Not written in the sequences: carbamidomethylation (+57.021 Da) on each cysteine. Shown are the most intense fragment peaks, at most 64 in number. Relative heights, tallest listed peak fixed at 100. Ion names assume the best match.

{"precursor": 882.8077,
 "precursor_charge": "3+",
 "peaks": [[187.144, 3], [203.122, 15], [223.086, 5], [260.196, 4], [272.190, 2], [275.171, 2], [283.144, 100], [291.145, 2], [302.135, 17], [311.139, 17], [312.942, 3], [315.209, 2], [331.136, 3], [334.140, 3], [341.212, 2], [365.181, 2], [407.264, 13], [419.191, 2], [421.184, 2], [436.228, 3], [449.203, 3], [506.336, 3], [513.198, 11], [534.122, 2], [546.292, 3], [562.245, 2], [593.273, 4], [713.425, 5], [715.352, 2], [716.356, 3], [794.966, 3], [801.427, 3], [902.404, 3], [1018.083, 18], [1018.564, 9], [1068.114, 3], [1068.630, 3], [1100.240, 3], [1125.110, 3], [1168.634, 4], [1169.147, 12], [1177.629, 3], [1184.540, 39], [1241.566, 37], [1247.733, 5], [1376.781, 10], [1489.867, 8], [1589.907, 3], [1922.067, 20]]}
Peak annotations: y2+ 260.196 | y3+ 407.264 | y4+ 506.336 | y10+ 1247.733 | y11+ 1376.781 | y12+ 1489.867 | y13++ 794.966 | y16+ 1922.067 | y17++ 1018.083 | y19++ 1125.110 | y20++ 1168.634 | b2+ 311.139 | b4+ 513.198 | a2+ 283.144 | int. SDV 302.135 | int. GFE 334.140
Interpretation: FYSDVLGFEVIEEEKNKLVFLK (confidence 0.99)
Modified residues: none
Molecular formula: C126H192N26O36
Calculated mass: 2645.3993 Da
Intensity explained: 56%
Cleavages seen: 12 of 21
Organism: Nitrososphaera viennensis
Precursor neutral mass: 2645.401 Da

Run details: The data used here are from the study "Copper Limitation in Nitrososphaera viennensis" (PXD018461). The origin of the sample is Nitrososphaera viennensis EN76. Sample conditions: strain: EN76; material: cells; treatment: copper limitation (TETA chelator); time: 13 days; extract: TRIzol protein extract. Protease used: trypsin. What were the spectra measured on? Q Exactive Plus. Fragment m/z values are singly charged equivalents where a charge could be assigned, and as recorded otherwise.